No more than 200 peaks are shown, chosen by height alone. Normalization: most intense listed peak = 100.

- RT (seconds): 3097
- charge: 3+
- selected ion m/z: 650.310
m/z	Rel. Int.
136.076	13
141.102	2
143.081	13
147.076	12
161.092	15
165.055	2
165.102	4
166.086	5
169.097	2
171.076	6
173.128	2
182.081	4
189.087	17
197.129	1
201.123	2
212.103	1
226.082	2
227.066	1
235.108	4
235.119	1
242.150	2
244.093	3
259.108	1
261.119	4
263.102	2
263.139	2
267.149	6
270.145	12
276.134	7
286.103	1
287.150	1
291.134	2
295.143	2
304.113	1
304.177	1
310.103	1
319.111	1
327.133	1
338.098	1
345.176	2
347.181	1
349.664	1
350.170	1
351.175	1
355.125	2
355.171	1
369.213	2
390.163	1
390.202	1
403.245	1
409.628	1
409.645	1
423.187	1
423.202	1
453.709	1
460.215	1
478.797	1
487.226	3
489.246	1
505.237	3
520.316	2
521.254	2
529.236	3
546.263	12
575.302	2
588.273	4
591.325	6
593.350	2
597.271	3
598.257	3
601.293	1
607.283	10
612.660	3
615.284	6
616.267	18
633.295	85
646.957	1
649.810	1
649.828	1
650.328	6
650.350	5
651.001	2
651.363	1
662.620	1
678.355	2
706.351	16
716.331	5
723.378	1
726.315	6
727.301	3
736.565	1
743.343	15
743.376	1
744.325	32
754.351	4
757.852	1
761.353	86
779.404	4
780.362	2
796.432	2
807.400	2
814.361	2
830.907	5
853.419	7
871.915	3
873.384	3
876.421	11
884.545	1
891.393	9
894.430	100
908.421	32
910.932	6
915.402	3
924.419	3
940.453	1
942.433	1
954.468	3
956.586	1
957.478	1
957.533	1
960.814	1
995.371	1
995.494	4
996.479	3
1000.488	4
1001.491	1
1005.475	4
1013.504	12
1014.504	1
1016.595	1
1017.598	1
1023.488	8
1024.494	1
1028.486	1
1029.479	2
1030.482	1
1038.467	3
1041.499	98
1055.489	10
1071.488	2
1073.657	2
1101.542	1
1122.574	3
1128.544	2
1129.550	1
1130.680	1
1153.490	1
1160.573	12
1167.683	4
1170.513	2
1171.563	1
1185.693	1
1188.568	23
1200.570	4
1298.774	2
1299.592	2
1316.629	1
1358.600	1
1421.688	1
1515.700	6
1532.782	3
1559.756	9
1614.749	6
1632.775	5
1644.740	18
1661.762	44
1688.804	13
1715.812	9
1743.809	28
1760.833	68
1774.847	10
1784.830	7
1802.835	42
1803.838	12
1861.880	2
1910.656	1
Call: STVFRSTDFFQSRENQ
Match confidence: confident, 99%
Modifications: none
Elemental formula: C84H125N25O29
Backbone bonds with an ion: 15 of 15
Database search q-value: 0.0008
Protein match: Sortilin-related receptor (SORL1, Q92673)
Organism: Homo sapiens
Neutral mass: 1947.908 Da
Ion assignments: y1 at 147.08; y2 at 261.12; y3 at 390.16; y4 at 546.26; y5 at 633.30; y6 at 761.35; y7 at 908.42; y8 at 1055.49; y9 at 1170.51; y11 at 1358.60; y12++ at 757.85; y13 at 1661.76; y14 at 1760.83; y15 at 1861.88; b2 at 189.09; b5 at 591.33; b6 at 678.36; b7 at 779.40; b7++ at 390.20; b8 at 894.43; b9 at 1041.50; b9++ at 521.25; b10 at 1188.57; b11 at 1316.63; b13 at 1559.76; b14 at 1688.80; b15 at 1802.84; y2-NH3 at 244.09; y4-NH3 at 529.24; y5-H2O at 615.28; y5-NH3 at 616.27; y6-H2O at 743.34; y6-NH3 at 744.33; y7-NH3 at 891.39; y8-NH3 at 1038.47; y9-NH3 at 1153.49; y13-NH3 at 1644.74; y14-NH3 at 1743.81; y14-H2O++ at 871.92; b2-H2O at 171.08; b3-H2O at 270.15; b8-H2O at 876.42; b9-H2O at 1023.49; b11-NH3 at 1299.59; b15-H2O at 1784.83; a2 at 161.09; a9 at 1013.50; a10 at 1160.57; a15 at 1774.85; int. TV-CO at 173.13; int. TV at 201.12; int. DF-CO at 235.11; int. DF at 263.10; int. FF-CO at 267.15; int. FQ at 276.13; int. STD-H2O at 286.10; int. FF at 295.14; int. STD at 304.11; int. FR at 304.18; int. VFR at 403.25; int. FFQ at 423.20; int. RSTD at 460.22; int. SREN at 487.23; a9 M+1 at 1014.50; b9-H2O M+1 at 1024.49; b15 M+1 at 1803.84

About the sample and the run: Species listed for the study: Homo sapiens and Human immunodeficiency virus 1. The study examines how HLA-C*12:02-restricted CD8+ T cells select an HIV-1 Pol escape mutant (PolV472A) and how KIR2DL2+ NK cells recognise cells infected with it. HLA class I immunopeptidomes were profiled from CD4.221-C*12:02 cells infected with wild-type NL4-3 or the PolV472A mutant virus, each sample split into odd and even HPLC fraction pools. Recorded for this sample: strain: CD4.221-C*12:02; material: B lymphoblastoid cells; treatment: HIV-1 NL4-3 PolV472A infection; genotype: virus Pol V472A mutant; time: 3 days post infection; extract: HLA class I peptides (W6/32 immunoprecipitation); fraction: odd fraction pool. The peptides were measured without protease digestion. Instrument: Q Exactive HF.